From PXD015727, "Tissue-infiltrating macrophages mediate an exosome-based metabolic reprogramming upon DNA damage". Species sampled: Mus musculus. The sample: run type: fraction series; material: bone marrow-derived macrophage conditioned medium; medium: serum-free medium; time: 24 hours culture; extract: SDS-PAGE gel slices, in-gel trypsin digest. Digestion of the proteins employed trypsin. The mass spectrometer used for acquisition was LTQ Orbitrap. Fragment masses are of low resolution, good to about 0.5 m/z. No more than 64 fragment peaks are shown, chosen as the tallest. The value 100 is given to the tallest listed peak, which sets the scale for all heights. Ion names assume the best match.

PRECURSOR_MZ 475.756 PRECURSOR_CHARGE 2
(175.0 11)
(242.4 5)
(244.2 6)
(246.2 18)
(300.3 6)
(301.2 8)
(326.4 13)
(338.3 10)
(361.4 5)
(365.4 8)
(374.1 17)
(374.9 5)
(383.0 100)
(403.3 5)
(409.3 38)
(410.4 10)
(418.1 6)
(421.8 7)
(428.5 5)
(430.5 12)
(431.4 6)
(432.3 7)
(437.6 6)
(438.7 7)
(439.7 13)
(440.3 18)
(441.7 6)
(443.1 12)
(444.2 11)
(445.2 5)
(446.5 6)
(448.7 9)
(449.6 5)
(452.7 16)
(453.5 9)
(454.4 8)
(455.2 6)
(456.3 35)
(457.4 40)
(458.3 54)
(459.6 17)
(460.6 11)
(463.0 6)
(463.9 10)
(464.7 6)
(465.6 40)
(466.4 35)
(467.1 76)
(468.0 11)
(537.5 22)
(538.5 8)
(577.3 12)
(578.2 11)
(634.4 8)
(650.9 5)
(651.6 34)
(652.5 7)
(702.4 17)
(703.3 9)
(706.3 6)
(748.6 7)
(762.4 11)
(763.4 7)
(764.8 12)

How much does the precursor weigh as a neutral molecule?
Neutral mass = 2 × (m/z − 1.00728) = 949.497 Da.

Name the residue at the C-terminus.
Arginine, symbol R.

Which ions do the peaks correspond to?
| m/z | ion |
|---|---|
| 175.0 | y1 +R |
| 338.3 | y2 +Y |
| 409.3 | y3 +A |
| 537.5 | y4 +K |
| 651.6 | y5 +N |
| 326.4 | y5^2 |
| 764.8 | y6 +I |
| 383.0 | y6^2 |
| 440.3 | y7^2 +D |
| 300.3 | b3 +ADI |
| 748.6 | a7 |
| 467.1 | precursor-18^2 |
| 410.4 | y3 M+1 |
| 538.5 | y4 M+1 |
| 652.5 | y5 M+1 |

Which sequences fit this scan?
ADINKAYR, high, 99%